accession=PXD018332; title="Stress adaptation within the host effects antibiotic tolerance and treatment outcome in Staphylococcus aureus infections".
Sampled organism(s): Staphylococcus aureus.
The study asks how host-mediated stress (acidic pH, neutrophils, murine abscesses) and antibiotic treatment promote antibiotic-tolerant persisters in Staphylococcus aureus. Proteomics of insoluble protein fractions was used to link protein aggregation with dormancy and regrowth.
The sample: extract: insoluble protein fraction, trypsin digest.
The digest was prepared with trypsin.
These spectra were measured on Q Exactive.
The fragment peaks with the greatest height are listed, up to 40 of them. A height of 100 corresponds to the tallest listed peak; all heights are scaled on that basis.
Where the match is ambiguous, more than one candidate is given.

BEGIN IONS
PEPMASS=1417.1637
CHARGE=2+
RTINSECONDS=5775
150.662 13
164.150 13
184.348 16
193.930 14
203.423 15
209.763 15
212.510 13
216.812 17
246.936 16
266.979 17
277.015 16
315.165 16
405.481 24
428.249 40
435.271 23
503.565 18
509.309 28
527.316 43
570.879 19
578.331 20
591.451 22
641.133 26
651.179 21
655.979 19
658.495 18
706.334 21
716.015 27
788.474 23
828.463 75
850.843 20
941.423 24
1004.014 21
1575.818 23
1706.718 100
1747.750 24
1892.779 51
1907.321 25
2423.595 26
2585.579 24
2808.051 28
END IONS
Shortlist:
  VSQIVIMGIGEPFENYDEMMDFLR - 90%
PTMs: none
Formula: C126H193N29O39S3
Monoisotopic mass: 2832.3173 Da
Matched intensity: 39%
Bond coverage: 8 of 23
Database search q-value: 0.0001
Protein match: Probable dual-specificity RNA methyltransferase RlmN (rlmN, Q99UQ0)
Neutral mass: 2832.313 Da
Stretches of unproven order: V1-Q3, I6-G8, G10-E11, P12-D17, E18-D21, F22-R24
Interpreted peaks:
y3 435.27
y7 941.42
y13 1706.72
y15 1892.78
b3 315.17
b4 428.25
b5 527.32
b8 828.46
b5-H2O 509.31